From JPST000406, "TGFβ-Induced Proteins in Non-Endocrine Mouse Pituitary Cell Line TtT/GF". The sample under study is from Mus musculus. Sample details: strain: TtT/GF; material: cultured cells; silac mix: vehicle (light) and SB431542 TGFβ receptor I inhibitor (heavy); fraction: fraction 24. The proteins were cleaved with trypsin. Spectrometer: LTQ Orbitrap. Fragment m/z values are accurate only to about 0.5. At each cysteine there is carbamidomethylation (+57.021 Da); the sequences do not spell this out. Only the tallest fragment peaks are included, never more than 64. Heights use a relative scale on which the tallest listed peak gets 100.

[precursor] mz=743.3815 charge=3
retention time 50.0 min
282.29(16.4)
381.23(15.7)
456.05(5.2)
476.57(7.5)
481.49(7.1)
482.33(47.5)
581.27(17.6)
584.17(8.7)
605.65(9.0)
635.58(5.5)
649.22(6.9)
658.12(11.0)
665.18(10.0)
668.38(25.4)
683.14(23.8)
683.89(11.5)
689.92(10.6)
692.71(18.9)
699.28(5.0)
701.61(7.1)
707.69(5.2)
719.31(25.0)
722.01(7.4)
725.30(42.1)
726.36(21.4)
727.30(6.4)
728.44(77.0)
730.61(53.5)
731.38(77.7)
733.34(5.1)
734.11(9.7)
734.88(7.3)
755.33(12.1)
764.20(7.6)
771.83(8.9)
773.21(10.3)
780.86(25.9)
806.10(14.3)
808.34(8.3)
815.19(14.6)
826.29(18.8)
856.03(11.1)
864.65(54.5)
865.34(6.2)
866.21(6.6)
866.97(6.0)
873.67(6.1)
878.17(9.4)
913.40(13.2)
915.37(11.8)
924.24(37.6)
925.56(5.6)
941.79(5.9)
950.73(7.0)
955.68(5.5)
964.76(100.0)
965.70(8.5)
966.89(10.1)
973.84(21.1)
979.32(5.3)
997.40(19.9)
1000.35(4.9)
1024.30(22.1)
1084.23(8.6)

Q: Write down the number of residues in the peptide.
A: 26 amino acid residues.

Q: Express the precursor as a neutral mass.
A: In daltons, 2227.123, from (m/z − 1.00728) × 3.

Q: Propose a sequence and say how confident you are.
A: AAGGAGAQVGGSISSGSSASSVTVTR[Label:13C(6)]
Match confidence: 99%
Other candidates: n/a

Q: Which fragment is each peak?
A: 282.29 is y2 | 381.23 is y3 | 482.33 is y4 | 581.27 is y5 | 668.38 is y6 | 755.33 is y7 | 826.29 is y8 | 913.40 is y9 | 1000.35 is y10 | 773.21 is y17²⁺ | 456.05 is b7 | 584.17 is b8 | 683.14 is b9 | 997.40 is b13 | 658.12 is b17²⁺ | 780.86 is b20²⁺ | 924.24 is b23²⁺ | 973.84 is b24²⁺ | 1024.30 is b25²⁺ | 808.34 is y8-H2O | 665.18 is b9-H2O | 979.32 is b13-H2O | 649.22 is b17-H2O²⁺ | 692.71 is b18-H2O²⁺ | 728.44 is b19-H2O²⁺ | 771.83 is b20-H2O²⁺ | 915.37 is b23-H2O²⁺ | 964.76 is b24-H2O²⁺

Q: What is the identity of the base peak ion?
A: m/z 964.76 = b24-H2O²⁺; the first 24 residues (AAGGAGAQVGGSISSGSSASSVTV), charge 2+ after loss of water.

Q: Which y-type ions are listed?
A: y2, y3, y4, y5, y6, y7, y8, y9, y10 and y17.